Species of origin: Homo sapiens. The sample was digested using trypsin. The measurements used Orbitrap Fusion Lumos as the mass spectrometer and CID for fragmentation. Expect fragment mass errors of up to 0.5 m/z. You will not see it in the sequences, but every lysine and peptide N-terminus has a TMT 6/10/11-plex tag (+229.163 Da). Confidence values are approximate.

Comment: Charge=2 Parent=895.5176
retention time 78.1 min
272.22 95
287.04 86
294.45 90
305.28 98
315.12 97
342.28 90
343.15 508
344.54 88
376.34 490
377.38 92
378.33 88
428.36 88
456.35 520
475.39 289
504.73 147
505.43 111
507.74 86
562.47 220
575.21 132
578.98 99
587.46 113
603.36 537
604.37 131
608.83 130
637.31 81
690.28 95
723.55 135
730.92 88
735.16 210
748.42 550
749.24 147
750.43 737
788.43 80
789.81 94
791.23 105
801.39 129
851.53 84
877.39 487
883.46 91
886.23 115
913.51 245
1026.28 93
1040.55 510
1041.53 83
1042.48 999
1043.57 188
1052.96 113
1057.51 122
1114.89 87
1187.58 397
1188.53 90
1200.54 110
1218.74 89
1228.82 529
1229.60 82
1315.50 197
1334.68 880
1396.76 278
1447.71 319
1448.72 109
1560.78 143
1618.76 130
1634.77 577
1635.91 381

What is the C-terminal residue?
Lysine, K.

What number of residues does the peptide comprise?
Length: 10 residues.

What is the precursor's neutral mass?
The calculation (m/z − 1.00728) × 2 returns 1789.021 Da.

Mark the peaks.
b6 1042.48
y8 1334.68
b4 750.43
y4 748.42
b3 603.36
b7 1228.82
b2 456.35
y6 1040.55
b1 343.15
y1 376.34
y5 877.39
y7 1187.58
y9 1447.71
y2 475.39
b9-H2O 1396.76
b5 913.51
y3 562.47
b6 13C 1043.57
y4 13C 749.24
b3 13C 604.37
y9 13C 1448.72
a1 315.12
y1 13C 377.38
y7 13C 1188.53
a2 428.36
y6 13C 1041.53

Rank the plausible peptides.
LIFFYEWSVK
How sure: 0.99

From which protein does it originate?
Activator of 90 kDa heat shock protein ATPase homolog 1 (AHSA1, O95433), residues 77 to 86.

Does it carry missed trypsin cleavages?
There are none.

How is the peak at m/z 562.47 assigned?
mz=562.47; ion=y3; description=the last 3 residues (SVK), charge 1+

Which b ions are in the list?
b1, b2, b3, b4, b5, b6 and b7.